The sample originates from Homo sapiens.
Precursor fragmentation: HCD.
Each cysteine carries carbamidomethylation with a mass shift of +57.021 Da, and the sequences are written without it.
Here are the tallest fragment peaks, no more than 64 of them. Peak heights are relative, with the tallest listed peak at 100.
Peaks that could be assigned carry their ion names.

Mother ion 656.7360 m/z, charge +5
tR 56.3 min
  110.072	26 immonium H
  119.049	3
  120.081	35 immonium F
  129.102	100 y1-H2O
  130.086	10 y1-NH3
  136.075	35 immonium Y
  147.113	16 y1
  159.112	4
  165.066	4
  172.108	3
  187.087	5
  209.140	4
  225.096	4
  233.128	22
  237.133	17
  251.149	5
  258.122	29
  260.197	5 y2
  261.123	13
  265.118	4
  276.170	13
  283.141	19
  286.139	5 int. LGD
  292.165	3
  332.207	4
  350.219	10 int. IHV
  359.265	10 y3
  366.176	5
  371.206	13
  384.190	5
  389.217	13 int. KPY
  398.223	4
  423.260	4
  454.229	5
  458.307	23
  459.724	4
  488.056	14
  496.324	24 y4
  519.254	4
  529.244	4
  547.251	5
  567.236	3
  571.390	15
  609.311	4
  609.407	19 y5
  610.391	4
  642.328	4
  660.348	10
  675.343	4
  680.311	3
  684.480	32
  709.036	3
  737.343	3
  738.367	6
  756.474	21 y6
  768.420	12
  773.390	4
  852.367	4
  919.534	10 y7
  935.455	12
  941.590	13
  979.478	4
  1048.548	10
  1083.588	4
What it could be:
- [Carbamyl]-QHSVLGDFKPYKPGQ[Deamidated]TYIPCYFIHVLK	likely, 65%
- [Carbamyl]-QHSVLGDFKPYKPGQTYIPCYFIHVLK selected as M+1	long shot, 15%
- [Carbamyl]-Q[Deamidated]HSVLGDFKPYKPGQTYIPCYFIHVLK	long shot, 5%
From protein: Glycine N-methyltransferase (GNMT, Q14749) | Residues: 266-292 | Species: Homo sapiens | Neutral mass: 3278.644 Da